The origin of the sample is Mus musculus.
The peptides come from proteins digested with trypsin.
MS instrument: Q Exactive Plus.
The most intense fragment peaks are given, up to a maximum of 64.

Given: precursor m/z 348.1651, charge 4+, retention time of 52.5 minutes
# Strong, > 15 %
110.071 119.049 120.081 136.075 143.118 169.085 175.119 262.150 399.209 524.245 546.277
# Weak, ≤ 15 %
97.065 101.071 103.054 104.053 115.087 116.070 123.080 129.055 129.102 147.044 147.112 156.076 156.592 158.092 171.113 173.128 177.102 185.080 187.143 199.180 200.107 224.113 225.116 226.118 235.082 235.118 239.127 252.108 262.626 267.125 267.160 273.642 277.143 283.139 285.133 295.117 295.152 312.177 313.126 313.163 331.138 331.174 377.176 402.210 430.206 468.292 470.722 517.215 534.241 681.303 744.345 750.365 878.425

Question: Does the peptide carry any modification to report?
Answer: No, none.

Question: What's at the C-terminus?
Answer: The residue is arginine (R).

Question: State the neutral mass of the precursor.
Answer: The calculation (m/z − 1.00728) × 4 returns 1388.631 Da.

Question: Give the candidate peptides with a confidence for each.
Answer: YNHPQGFFSHR [99%]

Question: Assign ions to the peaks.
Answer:
ion	m/z
immonium Q	101.071
immonium H	110.071
immonium F	120.081
immonium Y	136.075
y2^2	156.592
y1-NH3	158.092
y1	175.119
y3^2	200.107
y4^2	273.642
internal PQG	283.139
y2-NH3	295.152
y2	312.177
y3	399.209
internal PQGF	430.206
y4	546.277
y6	750.365
y7	878.425